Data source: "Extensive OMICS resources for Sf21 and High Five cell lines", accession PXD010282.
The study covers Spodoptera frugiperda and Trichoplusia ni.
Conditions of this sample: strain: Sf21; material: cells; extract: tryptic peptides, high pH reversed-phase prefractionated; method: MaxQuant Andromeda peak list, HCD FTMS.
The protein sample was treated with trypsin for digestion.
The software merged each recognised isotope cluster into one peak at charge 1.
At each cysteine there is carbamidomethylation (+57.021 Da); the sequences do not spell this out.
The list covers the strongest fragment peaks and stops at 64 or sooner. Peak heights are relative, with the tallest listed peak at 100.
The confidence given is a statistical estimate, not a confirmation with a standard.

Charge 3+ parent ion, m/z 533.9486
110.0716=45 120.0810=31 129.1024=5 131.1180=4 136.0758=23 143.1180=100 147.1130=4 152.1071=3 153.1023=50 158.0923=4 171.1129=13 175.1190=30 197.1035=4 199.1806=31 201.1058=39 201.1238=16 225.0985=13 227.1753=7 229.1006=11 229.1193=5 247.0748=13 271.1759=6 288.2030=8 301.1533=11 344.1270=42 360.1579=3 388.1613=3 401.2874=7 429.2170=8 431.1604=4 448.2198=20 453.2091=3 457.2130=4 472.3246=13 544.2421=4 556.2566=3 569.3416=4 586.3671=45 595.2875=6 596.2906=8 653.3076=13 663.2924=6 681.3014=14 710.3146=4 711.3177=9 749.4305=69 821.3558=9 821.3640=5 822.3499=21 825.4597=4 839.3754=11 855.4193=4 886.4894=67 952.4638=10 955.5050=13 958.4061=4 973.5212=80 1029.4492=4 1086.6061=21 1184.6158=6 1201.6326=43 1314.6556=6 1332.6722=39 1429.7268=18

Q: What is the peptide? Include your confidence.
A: GIPMDISHYNALLR
Confidence: near certain, 99%
Other candidates: -

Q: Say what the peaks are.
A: 143.12 -> a(2) | 973.52 -> y(8) | 749.43 -> y(6) | 886.49 -> y(7) | 153.10 -> b(2)-H2O | 110.07 -> immonium H | 586.37 -> y(5) | 1201.63 -> y(10) | 344.13 -> int(PMD) | 201.11 -> int(PM-CO) | 1332.67 -> y(11) | 199.18 -> int(LL-CO) | 175.12 -> y(1) | 136.08 -> immonium Y | 1086.61 -> y(9) | 1429.73 -> y(12) | 201.12 -> int(IS) | 681.30 -> int(PMDISH) | 472.32 -> y(4) | 171.11 -> b(2) | 225.10 -> int(SH) | 247.07 -> int(MD) | 955.51 -> y(8)-H2O | 229.10 -> int(PM) | 288.20 -> y(2) | 401.29 -> y(3) | 227.18 -> int(LL) | 1314.66 -> y(11)-H2O | 1184.62 -> y(10)-NH3 | 271.18 -> y(2)-NH3 | 229.12 -> int(DI) | 197.10 -> int(SH-CO) | 544.24 -> int(PMDIS) | 569.34 -> y(5)-NH3 | 457.21 -> int(IPMD) | 158.09 -> y(1)-NH3 | 388.16 -> int(SHY) | 453.21 -> int(DISH) | 360.16 -> int(MDI)

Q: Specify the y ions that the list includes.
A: y1, y2, y3, y4, y5, y6, y7, y8, y9, y10, y11 and y12.